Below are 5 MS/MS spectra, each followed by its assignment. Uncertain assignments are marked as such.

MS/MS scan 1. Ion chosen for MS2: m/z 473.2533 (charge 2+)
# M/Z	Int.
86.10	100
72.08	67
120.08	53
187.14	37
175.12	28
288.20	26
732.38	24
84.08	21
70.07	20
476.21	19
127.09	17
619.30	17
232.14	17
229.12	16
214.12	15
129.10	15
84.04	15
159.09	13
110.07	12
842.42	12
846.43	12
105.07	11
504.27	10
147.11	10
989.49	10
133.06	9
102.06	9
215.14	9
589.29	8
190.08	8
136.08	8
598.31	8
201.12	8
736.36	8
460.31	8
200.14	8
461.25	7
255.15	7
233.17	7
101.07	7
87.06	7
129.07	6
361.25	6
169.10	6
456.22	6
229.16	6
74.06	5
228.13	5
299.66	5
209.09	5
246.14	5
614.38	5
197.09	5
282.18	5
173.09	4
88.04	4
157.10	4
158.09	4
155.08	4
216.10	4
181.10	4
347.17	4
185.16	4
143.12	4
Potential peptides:
1) VNIDTDLR [highly likely]
Intensity explained: 36%
Explained peaks: 175.12 = y1, 288.20 = y2, 504.27 = y4, 619.30 = y5, 846.43 = y7, 214.12 = b2, 158.09 = y1-NH3, 197.09 = b2-NH3, 72.08 = Imm-V, 74.06 = Imm-T, 86.10 = Imm-L/I, 87.06 = Imm-N, 88.04 = Imm-D

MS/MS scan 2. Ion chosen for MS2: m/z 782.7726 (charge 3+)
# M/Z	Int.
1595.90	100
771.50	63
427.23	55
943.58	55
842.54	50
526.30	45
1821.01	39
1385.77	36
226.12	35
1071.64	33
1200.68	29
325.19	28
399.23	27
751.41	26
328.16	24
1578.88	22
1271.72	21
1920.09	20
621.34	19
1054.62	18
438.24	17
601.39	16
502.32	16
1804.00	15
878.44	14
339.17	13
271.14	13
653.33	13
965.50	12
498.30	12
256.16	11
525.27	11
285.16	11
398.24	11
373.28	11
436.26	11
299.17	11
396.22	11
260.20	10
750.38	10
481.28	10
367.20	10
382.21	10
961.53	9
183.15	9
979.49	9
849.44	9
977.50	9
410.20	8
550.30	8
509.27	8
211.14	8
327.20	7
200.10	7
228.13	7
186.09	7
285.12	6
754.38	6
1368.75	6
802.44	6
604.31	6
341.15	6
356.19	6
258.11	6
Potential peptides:
1) AAQGVVPQPLNAEQTAGLVELLK [almost certain]
Intensity explained: 84%
Explained peaks: 260.20 = y2, 373.28 = y3, 502.32 = y4, 601.39 = y5, 771.50 = y7, 842.54 = y8, 943.58 = y9, 1071.64 = y10, 1200.68 = y11, 1271.72 = y12, 1385.77 = y13, 1595.90 = y15, 1821.01 = y17, 1920.09 = y18, 271.14 = b3, 328.16 = b4, 427.23 = b5, 526.30 = b6, 751.41 = b8, 1054.62 = y10-NH3, 1368.75 = y13-NH3, 1578.88 = y15-NH3, 1804.00 = y17-NH3, 410.20 = b5-NH3, 509.27 = b6-NH3, 399.23 = a5, 498.30 = a6, 183.15 = int. PL-CO, 186.09 = int. QG, 200.10 = int. AQ, 211.14 = int. PL, 226.12 = int. PQ, 228.13 = int. LN, 258.11 = int. EQ, 285.16 = int. QGV, 299.17 = int. LNA, 325.19 = int. VPQ, 356.19 = int. AQGV, 396.22 = int. PLNA, 436.26 = int. PQPL, 525.27 = int. PLNAE, 550.30 = int. PQPLN, 621.34 = int. PQPLNA, 653.33 = int. PLNAEQ

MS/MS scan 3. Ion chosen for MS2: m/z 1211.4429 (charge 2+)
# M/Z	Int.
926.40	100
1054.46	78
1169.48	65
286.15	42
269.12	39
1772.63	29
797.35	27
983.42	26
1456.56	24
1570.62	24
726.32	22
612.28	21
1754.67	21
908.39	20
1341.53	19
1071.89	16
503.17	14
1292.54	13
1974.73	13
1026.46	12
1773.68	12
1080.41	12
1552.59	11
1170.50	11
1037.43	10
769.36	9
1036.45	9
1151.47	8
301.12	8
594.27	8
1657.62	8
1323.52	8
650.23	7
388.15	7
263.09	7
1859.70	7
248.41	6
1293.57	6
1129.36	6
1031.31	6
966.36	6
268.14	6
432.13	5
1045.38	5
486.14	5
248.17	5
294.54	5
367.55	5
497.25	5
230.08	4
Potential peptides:
1) ERPNDNAEGADGDDNSDSDNADE [almost certain]
Intensity explained: 87%
Explained peaks: 263.09 = y2, 650.23 = y6, 286.15 = b2, 497.25 = b4, 612.28 = b5, 726.32 = b6, 797.35 = b7, 926.40 = b8, 983.42 = b9, 1054.46 = b10, 1169.48 = b11, 1341.53 = b13, 1456.56 = b14, 1570.62 = b15, 1657.62 = b16, 1772.63 = b17, 1859.70 = b18, 1974.73 = b19, 1080.41 = b21 2+, 268.14 = b2-H2O, 269.12 = b2-NH3, 594.27 = b5-H2O, 908.39 = b8-H2O, 1036.45 = b10-H2O, 1037.43 = b10-NH3, 1151.47 = b11-H2O, 1323.52 = b13-H2O, 1552.59 = b15-H2O, 1754.67 = b17-H2O, 1071.89 = b21-NH3 2+, 769.36 = a7, 1026.46 = a10, 230.08 = int. ND, 301.12 = int. DNA, 388.15 = int. SDNA

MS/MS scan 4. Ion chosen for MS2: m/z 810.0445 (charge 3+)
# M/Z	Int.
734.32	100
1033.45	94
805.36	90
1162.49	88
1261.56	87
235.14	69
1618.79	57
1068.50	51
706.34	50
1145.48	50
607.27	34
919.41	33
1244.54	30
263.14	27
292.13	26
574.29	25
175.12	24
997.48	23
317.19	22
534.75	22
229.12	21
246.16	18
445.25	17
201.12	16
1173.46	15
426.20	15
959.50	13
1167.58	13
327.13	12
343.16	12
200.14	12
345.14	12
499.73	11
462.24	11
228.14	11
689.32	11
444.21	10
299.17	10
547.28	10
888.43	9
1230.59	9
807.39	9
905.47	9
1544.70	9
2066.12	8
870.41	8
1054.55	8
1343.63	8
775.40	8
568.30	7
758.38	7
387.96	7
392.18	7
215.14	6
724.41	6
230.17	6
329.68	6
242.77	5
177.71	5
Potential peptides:
1) YVESQVYQAVVENNAC[Carbamidomethyl]EQAAR [almost certain]
Intensity explained: 74%
Explained peaks: 175.12 = y1, 246.16 = y2, 317.19 = y3, 445.25 = y4, 574.29 = y5, 734.32 = y6, 805.36 = y7, 919.41 = y8, 1033.45 = y9, 1162.49 = y10, 1261.56 = y11, 263.14 = b2, 392.18 = b3, 607.27 = b5, 706.34 = b6, 1068.50 = b9, 1167.58 = b10, 1244.54 = y11-NH3, 689.32 = b6-NH3, 235.14 = a2, 200.14 = int. QV-CO, 201.12 = int. VE-CO, 228.14 = int. QV, 229.12 = int. VE, 292.13 = int. YQ, 299.17 = int. QAV, 327.13 = int. ESQ-H2O, 343.16 = int. VEN, 345.14 = int. ESQ, 444.21 = int. VESQ

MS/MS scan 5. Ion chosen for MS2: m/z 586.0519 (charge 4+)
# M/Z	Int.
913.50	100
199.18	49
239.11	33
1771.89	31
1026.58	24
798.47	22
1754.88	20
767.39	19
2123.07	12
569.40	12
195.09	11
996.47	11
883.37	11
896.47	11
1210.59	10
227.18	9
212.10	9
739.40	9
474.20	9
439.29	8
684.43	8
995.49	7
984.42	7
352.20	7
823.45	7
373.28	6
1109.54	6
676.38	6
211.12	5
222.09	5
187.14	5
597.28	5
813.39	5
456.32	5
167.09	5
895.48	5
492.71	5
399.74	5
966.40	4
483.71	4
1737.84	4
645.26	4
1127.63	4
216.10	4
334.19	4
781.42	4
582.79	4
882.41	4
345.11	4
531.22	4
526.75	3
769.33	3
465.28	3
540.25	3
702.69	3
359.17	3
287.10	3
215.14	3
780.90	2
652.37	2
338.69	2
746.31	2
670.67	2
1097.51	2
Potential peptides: none found

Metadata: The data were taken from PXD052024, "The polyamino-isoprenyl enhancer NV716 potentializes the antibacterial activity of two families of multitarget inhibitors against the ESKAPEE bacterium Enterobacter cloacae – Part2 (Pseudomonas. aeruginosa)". Sample species: Pseudomonas aeruginosa BWHPSA046. Protein cleavage by trypsin. Run on Q Exactive Plus. Fragments with a clear isotope pattern were recalculated as singly charged ions.